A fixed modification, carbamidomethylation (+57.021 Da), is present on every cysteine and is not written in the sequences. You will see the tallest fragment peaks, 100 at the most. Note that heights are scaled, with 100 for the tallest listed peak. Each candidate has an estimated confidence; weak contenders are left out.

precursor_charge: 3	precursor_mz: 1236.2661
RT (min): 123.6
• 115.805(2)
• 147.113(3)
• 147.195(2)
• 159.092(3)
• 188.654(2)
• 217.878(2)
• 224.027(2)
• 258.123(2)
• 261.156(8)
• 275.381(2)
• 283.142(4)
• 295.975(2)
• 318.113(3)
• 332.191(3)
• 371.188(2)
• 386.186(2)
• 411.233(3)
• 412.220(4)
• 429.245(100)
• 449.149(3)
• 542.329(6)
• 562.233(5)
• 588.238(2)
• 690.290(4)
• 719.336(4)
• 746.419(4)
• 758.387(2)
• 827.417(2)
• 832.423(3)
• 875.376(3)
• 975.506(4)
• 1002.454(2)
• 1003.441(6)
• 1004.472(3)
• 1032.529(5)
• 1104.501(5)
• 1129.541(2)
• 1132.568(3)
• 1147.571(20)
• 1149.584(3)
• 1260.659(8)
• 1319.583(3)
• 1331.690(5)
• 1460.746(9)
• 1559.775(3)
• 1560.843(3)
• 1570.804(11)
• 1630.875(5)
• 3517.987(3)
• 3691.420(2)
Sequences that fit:
1. AMDMIQGQQTSGATSIAQWAAVEALN[Deamidated]GTQGFIPANK (98%)
Theoretical neutral mass: 3705.7767 Da
Explained intensity: 77%
Bond coverage: 21 of 35
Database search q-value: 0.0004
From protein: Aminotransferase (aatA, Q1MDP6)
Protein's organism: Rhizobium johnstonii
Residues the ladder does not order: A1-D3, G7-Q8, S11-A13, T14-A20, A21-V22, T28-Q29, G30-F31
Peaks accounted for: 147.113 (y1), 261.156 (y2), 332.191 (y3), 429.245 (y4), 542.329 (y5), 746.419 (y7), 975.506 (y9), 1032.529 (y10), 1147.571 (y11), 1260.659 (y12), 1331.690 (y13), 1460.746 (y14), 1630.875 (y16), 318.113 (b3), 449.149 (b4), 562.233 (b5), 690.290 (b6), 875.376 (b8), 1003.441 (b9), 1104.501 (b10), 1319.583 (b13), 411.233 (y4-H2O), 412.220 (y4-NH3), 258.123 (internal WA), 283.142 (internal PAN), 159.092 (imm(W))

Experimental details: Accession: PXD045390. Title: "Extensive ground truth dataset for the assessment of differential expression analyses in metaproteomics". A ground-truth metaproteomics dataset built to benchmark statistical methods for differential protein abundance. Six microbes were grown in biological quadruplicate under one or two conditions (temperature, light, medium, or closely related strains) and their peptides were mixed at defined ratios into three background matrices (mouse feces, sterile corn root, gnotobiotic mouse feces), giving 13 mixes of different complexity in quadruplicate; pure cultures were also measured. Digestion protease: trypsin. Instrument = Orbitrap Exploris 480; fragmentation = HCD.